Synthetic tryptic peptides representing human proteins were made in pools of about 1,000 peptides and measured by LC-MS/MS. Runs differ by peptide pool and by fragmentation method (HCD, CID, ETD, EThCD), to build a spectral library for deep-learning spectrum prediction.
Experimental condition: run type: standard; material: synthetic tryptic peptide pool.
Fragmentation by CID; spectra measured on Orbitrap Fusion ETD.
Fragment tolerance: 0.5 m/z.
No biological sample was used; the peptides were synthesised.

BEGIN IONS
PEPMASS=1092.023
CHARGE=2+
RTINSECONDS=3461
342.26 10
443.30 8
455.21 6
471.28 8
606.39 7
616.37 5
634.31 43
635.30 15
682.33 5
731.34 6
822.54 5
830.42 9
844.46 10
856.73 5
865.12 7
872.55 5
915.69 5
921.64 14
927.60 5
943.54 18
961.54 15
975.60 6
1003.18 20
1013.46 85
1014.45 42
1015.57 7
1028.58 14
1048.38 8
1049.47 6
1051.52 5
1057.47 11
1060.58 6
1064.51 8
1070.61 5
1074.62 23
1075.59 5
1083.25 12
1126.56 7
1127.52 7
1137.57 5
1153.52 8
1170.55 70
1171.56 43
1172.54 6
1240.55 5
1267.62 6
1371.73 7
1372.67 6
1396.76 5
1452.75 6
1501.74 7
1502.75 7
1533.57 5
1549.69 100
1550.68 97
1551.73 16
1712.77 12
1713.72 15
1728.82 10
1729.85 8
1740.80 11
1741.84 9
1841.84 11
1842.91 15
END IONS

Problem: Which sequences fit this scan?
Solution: {"VELEYPPDNLPSFNILYC[+57.0215]": "98%"}

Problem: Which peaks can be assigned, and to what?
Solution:
342.26	b3
443.30	a4
455.21	y3
471.28	b4
606.39	a5
616.37	b5-H2O
634.31	b5
635.30	b5 M+1
682.33	y5
731.34	b6
943.54	b8
1013.46	y8
1014.45	y8 M+1
1057.47	b9
1083.25	prec-H2O^2
1126.56	y9
1153.52	b10-NH3
1170.55	b10
1171.56	b10 M+1
1240.55	y10
1267.62	b11
1452.75	y12
1501.74	b13
1502.75	b13 M+1
1549.69	y13
1550.68	y13 M+1
1712.77	y14
1713.72	y14 M+1
1728.82	b15
1729.85	b15 M+1
1841.84	y15
1842.91	y15 M+1